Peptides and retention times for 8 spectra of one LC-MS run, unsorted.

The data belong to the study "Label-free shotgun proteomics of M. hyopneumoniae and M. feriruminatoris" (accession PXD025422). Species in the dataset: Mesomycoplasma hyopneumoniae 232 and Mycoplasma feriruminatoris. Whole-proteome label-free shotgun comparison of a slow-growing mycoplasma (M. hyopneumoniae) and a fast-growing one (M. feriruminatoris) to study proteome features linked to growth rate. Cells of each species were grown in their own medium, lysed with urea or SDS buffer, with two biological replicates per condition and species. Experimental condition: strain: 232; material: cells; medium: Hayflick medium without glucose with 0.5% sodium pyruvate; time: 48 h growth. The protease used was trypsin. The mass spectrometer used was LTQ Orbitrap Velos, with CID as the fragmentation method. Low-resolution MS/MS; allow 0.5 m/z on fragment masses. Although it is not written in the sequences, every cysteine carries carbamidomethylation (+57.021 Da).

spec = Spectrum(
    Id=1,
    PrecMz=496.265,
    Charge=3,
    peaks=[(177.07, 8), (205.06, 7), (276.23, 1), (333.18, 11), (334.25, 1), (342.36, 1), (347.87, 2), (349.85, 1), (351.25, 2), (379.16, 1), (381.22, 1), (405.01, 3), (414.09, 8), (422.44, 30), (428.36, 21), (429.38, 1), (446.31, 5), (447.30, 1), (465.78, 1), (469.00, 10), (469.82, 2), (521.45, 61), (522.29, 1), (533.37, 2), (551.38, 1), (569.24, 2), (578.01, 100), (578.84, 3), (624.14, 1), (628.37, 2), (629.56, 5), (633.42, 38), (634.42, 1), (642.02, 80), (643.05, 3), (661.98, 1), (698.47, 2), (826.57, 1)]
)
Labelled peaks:
177.07 a2
205.06 b2
333.18 b3
414.09 y7 2+
428.36 b4-H2O or y11 3+
446.31 b4
447.30 b4 M+1
469.00 b8 2+
521.45 y9 2+
578.01 y10 2+
642.02 y11 2+
698.47 y6
Assignment: GFQISQQFHPIGK (prob. 0.99)
RT (min): 64.9

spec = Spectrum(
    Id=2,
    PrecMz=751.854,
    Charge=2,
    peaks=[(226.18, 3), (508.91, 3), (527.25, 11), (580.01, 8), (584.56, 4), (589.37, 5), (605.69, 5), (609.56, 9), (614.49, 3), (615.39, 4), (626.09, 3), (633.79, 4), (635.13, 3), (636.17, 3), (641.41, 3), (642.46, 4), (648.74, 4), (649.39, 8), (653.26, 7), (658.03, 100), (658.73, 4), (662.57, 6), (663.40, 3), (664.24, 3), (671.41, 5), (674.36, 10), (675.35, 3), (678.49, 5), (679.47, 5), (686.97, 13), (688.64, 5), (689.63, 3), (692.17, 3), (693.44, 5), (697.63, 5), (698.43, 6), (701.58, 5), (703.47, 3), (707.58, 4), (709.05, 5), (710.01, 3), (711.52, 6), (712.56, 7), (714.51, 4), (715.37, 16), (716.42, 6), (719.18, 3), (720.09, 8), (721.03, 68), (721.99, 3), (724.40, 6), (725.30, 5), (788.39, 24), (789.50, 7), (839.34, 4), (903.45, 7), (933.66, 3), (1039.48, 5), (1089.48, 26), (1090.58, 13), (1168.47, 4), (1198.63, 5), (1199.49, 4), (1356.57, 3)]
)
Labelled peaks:
609.56 y11 2+
658.03 y12 2+
674.36 y6
675.35 y6 M+1
715.37 b7
716.42 b7 M+1
788.39 y7
789.50 y7 M+1
903.45 y8
1089.48 y10
1090.58 y10 M+1
1356.57 b13
Assignment: TSPKGEDNPTAEEK (prob. 0.99)
RT (min): 15.4

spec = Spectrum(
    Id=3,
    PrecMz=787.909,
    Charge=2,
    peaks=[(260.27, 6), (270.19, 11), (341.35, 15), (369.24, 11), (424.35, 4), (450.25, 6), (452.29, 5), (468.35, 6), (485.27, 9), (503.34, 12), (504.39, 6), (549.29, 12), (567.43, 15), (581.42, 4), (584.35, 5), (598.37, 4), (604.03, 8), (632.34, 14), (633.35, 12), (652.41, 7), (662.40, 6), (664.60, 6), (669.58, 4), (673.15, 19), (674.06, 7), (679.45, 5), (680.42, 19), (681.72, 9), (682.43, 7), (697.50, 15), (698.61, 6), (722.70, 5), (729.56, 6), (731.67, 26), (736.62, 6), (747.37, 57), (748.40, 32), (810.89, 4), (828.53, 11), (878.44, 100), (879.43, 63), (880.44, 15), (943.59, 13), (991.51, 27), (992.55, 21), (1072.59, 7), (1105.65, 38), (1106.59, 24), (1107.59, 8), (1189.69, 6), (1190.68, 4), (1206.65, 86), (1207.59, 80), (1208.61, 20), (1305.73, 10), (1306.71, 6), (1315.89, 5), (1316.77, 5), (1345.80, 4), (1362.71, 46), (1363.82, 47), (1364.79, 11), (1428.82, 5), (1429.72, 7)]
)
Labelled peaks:
260.27 y2
270.19 b3
341.35 a4
369.24 b4
452.29 b5-H2O
485.27 y4-H2O
503.34 y4
567.43 b6-NH3
584.35 b6
604.03 y10 2+
632.34 y5
669.58 a7
679.45 b7-H2O
680.42 b7-NH3
697.50 b7
698.61 b7 M+1
731.67 y13 2+
747.37 y6
748.40 y6 M+1
828.53 b8
878.44 y7
879.43 y7 M+1
943.59 b9
991.51 y8
992.55 y8 M+1
1072.59 b10
1105.65 y9
1106.59 y9 M+1
1189.69 y10-NH3
1190.68 y10-NH3 M+1
1206.65 y10
1207.59 y10 M+1
1305.73 y11
1306.71 y11 M+1
1345.80 y12-NH3
1362.71 y12
1363.82 y12 M+1
1428.82 b13
Assignment: IVGVTNLMDENEIK (prob. 0.99)
RT (min): 75.9

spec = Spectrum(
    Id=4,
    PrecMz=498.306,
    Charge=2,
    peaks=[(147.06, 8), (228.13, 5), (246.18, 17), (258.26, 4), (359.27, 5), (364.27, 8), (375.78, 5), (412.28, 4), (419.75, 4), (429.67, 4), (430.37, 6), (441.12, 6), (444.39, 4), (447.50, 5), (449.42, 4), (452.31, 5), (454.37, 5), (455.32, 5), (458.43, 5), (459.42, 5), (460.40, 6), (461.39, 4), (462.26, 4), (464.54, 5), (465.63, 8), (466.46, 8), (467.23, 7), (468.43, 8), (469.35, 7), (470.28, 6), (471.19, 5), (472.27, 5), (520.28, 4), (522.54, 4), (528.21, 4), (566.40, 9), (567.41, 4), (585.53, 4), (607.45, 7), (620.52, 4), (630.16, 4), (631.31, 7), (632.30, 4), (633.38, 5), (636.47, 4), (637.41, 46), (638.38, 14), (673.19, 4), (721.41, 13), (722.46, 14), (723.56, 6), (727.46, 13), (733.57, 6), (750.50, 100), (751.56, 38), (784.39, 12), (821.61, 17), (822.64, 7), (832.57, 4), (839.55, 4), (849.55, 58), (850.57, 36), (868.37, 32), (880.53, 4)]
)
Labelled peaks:
147.06 y1
246.18 y2
359.27 y3
430.37 y4
566.40 b4
567.41 b4 M+1
637.41 b5
638.38 b5 M+1
722.46 a6
750.50 b6
751.56 b6 M+1
821.61 a7 or y7-H2O
832.57 b7-NH3
839.55 y7
849.55 b7
850.57 b7 M+1
Assignment: RFYVAIVK (prob. 0.99)
RT (min): 55.0

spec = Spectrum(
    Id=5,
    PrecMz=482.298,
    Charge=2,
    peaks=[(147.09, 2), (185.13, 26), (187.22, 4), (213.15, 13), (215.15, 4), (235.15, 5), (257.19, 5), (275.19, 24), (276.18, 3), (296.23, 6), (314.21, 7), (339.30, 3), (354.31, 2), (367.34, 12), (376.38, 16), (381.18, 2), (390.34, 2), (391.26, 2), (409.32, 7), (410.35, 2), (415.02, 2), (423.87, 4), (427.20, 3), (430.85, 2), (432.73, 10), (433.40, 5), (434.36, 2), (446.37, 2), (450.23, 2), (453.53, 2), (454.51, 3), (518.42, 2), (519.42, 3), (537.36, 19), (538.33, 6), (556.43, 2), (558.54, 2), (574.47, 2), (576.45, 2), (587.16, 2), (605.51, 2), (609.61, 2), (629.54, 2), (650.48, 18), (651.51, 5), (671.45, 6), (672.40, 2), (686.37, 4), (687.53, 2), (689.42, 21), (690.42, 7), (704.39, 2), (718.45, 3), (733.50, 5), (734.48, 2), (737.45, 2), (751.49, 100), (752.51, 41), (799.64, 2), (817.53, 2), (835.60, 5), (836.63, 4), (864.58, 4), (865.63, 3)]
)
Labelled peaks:
147.09 y1
185.13 a2
213.15 b2
257.19 y2-H2O
275.19 y2
296.23 b3-H2O
314.21 b3
367.34 y6-H2O 2+
376.38 y6 2+
390.34 y3
409.32 b4-H2O
410.35 b4-H2O M+1
427.20 b4
432.73 y7 2+
519.42 y4-H2O
537.36 y4
538.33 y4 M+1
574.47 b5
650.48 y5
651.51 y5 M+1
671.45 b6-H2O
672.40 b6-H2O M+1
689.42 b6
690.42 b6 M+1
733.50 y6-H2O
751.49 y6
752.51 y6 M+1
817.53 b7
864.58 y7
Assignment: VITLFDKK (prob. 0.99)
RT (min): 52.3

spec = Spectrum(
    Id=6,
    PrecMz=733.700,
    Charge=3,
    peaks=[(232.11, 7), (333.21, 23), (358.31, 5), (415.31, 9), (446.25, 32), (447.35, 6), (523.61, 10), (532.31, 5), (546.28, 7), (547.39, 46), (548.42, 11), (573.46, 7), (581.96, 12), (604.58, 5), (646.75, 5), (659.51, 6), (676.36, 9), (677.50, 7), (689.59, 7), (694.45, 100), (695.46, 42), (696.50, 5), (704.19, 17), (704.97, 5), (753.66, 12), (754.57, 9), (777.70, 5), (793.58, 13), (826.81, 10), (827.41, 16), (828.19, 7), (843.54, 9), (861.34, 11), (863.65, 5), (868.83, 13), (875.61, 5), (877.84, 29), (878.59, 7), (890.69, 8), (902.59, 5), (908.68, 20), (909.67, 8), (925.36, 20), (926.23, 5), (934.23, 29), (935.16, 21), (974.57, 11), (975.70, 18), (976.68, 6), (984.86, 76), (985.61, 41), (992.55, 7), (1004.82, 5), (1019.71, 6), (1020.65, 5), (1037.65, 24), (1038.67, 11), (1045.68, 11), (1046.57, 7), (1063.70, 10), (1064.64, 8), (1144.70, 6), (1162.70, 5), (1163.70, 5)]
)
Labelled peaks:
232.11 y2
333.21 y3
358.31 b3-H2O
446.25 y4
447.35 y4 M+1
532.31 b9 2+
547.39 y5
548.42 y5 M+1
581.96 b10 2+
604.58 y11 2+
676.36 y6-H2O
694.45 y6
695.46 y6 M+1
704.19 b12 2+
753.66 b13 2+
793.58 y7
826.81 b14 2+
843.54 b7-H2O
861.34 b7
877.84 b15 2+
908.68 y8
909.67 y8 M+1
934.23 b16 2+
974.57 b8-H2O
975.70 b17-H2O 2+
984.86 b17 2+
992.55 b8
1037.65 y9
1038.67 y9 M+1
1063.70 b9
1064.64 b9 M+1
1144.70 b10-H2O
1162.70 b10
Assignment: EMDKPFLMAVEDVFTITGR (prob. 0.99)
RT (min): 129.4

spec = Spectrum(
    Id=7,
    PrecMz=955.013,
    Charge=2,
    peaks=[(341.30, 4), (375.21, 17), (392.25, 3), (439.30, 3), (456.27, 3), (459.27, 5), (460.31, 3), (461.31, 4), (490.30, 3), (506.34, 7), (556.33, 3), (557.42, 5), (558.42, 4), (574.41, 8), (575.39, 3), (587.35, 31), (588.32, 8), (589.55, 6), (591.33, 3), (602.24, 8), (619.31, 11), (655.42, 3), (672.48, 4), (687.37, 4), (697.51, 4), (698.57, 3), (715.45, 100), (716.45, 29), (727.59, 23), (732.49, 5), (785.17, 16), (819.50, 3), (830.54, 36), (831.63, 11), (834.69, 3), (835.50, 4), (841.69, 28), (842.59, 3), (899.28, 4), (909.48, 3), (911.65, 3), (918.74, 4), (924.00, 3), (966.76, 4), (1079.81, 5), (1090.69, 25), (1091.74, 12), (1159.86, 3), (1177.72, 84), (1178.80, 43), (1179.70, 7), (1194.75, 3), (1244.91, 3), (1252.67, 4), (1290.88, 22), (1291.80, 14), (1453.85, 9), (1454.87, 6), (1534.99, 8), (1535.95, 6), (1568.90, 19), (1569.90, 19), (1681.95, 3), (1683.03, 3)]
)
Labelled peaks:
341.30 b3
375.21 y3
439.30 b4-NH3
456.27 b4
490.30 y4
587.35 y5
588.32 y5 M+1
591.33 a5
602.24 b5-NH3
619.31 b5
697.51 y6-H2O
715.45 y6
716.45 y6 M+1
727.59 y12 2+
732.49 b6
785.17 y13 2+
819.50 b7
830.54 y7
831.63 y7 M+1
841.69 y14 2+
1079.81 b9
1090.69 y9
1091.74 y9 M+1
1177.72 y10
1178.80 y10 M+1
1194.75 b10
1290.88 y11
1291.80 y11 M+1
1453.85 y12
1454.87 y12 M+1
1534.99 b13
1535.95 b13 M+1
1568.90 y13
1569.90 y13 M+1
1681.95 y14
1683.03 y14 M+1
Assignment: NLIDYISFIDKPDSIR (prob. 0.90)
RT (min): 100.8

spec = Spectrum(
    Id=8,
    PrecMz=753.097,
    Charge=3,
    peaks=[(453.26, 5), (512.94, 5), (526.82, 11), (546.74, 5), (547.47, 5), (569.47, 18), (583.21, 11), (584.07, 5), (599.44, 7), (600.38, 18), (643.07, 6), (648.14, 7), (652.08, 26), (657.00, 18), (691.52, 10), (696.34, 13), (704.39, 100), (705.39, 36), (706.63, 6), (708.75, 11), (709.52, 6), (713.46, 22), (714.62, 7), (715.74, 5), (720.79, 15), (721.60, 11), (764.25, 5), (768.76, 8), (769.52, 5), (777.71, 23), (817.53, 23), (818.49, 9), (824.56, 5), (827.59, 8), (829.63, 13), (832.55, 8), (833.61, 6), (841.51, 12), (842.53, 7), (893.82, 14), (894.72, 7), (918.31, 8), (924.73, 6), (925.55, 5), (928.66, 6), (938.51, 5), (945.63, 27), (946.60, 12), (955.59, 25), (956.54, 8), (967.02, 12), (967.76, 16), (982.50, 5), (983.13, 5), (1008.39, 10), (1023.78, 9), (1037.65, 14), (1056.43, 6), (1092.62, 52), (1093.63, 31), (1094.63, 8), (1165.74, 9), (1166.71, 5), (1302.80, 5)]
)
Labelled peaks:
453.26 b4
526.82 b9 2+
546.74 y9 2+
600.38 b5
652.08 y11 2+
657.00 b11 2+
696.34 b6-NH3
704.39 y6
705.39 y6 M+1
713.46 b6
714.62 b6 M+1
720.79 b12 2+
777.71 b13 2+
817.53 y7
818.49 y7 M+1
824.56 b7-NH3
829.63 y14 2+
841.51 b7
842.53 b7 M+1
918.31 b16 2+
938.51 b8-NH3
945.63 y8
946.60 y8 M+1
955.59 b8
956.54 b8 M+1
982.50 b17 2+
1008.39 y17 2+
1092.62 y9
1093.63 y9 M+1
1165.74 b10
1166.71 b10 M+1
1302.80 y11
Assignment: KNPLFLQNPIFQIPLAEFK (prob. 0.99)
RT (min): 113.8